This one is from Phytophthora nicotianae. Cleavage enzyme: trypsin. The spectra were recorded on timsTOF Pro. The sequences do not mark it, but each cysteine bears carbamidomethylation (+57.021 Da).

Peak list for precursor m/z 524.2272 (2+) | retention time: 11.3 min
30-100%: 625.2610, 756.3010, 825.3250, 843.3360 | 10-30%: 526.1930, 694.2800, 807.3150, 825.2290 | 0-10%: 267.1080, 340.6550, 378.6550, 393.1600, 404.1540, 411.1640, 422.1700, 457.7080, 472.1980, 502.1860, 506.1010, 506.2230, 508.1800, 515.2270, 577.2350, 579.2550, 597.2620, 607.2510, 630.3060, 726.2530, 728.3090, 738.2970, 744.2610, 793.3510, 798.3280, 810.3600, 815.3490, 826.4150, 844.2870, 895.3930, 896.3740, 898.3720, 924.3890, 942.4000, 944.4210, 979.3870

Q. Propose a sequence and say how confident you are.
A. EHSGDVMSVS
Match confidence: 99%
Alternative assignments: none

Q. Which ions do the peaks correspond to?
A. b8-H2O 825.3250 | b8 843.3360 | b7 756.3010 | b6 625.2610 | b5 526.1930 | b6-H2O 607.2510 | b9 942.4000 | b9-H2O 924.3890 | b5-H2O 508.1800 | a7 728.3090 | b8++ 422.1700 | a6 597.2620 | b7-H2O 738.2970 | b7++ 378.6550 | b4 411.1640 | b2 267.1080 | p-H2O++ 515.2270

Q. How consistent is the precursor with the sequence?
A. From the calculated m/z, 524.2242, an error of +5.7 ppm follows.